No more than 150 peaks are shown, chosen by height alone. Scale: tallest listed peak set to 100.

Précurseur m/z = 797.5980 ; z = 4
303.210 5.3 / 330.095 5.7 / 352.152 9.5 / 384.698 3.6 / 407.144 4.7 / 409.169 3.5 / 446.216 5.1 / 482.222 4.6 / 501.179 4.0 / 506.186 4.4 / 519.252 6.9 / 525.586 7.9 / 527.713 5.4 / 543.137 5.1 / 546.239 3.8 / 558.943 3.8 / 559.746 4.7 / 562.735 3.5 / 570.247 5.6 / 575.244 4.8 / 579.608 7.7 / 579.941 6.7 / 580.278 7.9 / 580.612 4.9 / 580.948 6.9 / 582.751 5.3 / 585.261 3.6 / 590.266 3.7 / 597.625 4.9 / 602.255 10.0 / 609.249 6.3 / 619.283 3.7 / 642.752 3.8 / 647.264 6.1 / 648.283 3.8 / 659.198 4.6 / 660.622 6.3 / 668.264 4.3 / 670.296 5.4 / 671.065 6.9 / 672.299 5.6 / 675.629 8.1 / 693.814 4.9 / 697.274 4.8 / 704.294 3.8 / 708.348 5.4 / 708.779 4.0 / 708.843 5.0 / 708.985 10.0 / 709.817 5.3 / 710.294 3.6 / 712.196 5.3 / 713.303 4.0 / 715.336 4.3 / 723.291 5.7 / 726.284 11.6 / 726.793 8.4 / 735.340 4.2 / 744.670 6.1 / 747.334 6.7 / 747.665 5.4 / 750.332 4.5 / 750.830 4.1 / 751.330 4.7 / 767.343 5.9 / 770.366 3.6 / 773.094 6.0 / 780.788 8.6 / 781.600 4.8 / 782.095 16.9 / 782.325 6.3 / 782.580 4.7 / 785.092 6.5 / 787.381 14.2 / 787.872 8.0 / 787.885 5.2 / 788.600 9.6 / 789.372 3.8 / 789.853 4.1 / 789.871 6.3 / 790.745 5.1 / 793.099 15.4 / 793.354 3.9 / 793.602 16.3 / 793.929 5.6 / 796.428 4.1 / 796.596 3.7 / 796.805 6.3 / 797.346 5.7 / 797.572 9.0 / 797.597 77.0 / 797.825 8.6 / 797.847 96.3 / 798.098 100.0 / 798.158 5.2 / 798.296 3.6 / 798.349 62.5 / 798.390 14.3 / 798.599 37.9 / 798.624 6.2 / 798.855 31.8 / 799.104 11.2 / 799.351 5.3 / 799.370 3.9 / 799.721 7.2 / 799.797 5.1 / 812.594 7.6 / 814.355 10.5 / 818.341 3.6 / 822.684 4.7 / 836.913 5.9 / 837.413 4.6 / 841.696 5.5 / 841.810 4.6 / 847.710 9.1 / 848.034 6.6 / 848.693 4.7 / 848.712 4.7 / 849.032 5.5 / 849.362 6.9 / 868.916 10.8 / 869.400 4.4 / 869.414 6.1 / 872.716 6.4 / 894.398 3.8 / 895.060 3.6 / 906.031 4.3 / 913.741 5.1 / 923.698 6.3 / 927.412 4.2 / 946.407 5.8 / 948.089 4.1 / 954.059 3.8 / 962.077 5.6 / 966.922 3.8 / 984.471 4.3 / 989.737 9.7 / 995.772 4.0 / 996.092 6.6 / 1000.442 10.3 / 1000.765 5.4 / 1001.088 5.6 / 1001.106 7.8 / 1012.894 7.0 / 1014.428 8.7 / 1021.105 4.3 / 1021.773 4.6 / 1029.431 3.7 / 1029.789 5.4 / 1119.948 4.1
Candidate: TSYGTHTGSGGGTGDDYGTHNTRGGGGM[Oxidation]TGAVGK
Probability: 90%
PTMs: oxidation on M28; Theoretical neutral mass: 3186.3657 Da; Precursor error: -0.9 ppm; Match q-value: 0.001; Source protein: Dehydrin DHN3 (DHN, A0A1S2Z0P8); Position in protein: 70-103; Taxon: Cicer arietinum; Neutral mass: 3186.363 Da; Cleavage: one end was not made by the enzyme; Residues the ladder does not order: T1-S2, T5-H6, T7-G12, G14-D16, G18-T19, H20-G33
Fragment matches: b3 at 352.152 | b4 at 409.169 | y18+++ at 579.608 | y18+++ 13C at 579.941 | y18+++ 13C2 at 580.278 | y18+++ 13C3 at 580.612 | b13++ at 582.751 | b14-H2O++ at 602.255 | y15++ at 708.348 | y15++ 13C at 708.843 | y22+++ at 708.985 | y31++++ at 709.817 | b16++ at 726.284 | precursor-CH4SO++++ at 781.600 | y17++ at 787.381 | y17++ 13C at 787.885 | precursor-H2O++++ at 793.099 | precursor-NH3++++ at 793.354 | precursor++++ at 797.597 | precursor++++ 13C at 797.847 | precursor++++ 13C2 at 798.098 | precursor++++ 13C3 at 798.349 | y18-CH4SO++ at 836.913 | y18-CH4SO++ 13C at 837.413 | y28+++ at 847.710 | y18++ at 868.916 | y18++ 13C at 869.414 | y32+++ at 1000.442 | b33+++ at 1014.428

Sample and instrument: Acquisition instrument: timsTOF Pro.